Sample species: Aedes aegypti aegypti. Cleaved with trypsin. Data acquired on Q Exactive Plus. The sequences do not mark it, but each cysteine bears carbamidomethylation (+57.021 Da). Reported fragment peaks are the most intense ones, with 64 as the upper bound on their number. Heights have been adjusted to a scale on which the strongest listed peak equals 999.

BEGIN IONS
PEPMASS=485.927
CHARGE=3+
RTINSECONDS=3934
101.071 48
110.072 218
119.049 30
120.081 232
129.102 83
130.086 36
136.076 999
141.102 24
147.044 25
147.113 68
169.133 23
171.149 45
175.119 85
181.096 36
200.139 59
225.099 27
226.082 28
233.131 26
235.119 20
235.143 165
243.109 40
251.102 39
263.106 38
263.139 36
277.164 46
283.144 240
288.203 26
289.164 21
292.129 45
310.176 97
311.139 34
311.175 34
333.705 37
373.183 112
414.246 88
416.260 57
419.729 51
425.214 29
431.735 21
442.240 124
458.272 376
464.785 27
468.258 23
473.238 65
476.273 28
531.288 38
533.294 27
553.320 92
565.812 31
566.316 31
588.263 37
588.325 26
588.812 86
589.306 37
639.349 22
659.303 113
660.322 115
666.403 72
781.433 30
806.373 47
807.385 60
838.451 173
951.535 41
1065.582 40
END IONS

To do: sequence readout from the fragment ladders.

Converting the precursor at m/z 485.927 (3+) to neutral mass gives 1454.759 Da.

Series: y; read from: C-terminus; start: water plus a proton (19.018):
y1 175.119: +156.101 = R
y2 288.203: +113.084 = L/I
y3 416.260: +128.057 = Q
y4 553.320: +137.060 = H
y5 666.403: +113.083 = L/I
y6 781.433: +115.030 = D
y7 838.451: +57.018 = G
y8 951.535: +113.084 = L/I
y9 1065.582: +114.047 = N
Final y -> MH+: 390.18 = a stretch that the mass alone does not identify

Sequence with mass gaps: [gap 390.18]NLGDLHQLR. L is written for L/I.

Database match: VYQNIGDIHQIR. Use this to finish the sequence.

VYQ weighs 390.190, for the gap of 390.18.
Total: 1454.763 Da calculated, 1454.759 Da from the precursor.

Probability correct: 0.99
Peaks accounted for: y1 = 175.119; y2 = 288.203; y3 = 416.260; y4 = 553.320; y4^2 = 277.164; y5 = 666.403; y5^2 = 333.705; y6 = 781.433; y7 = 838.451; y7^2 = 419.729; y8 = 951.535; y8^2 = 476.273; y9 = 1065.582; y9^2 = 533.294; b2 = 263.139; y10-NH3^2 = 588.812; b3-H2O = 373.183; a2 = 235.143; int. QN = 243.109; int. YQ = 292.129; Q immonium = 101.071; H immonium = 110.072; Y immonium = 136.076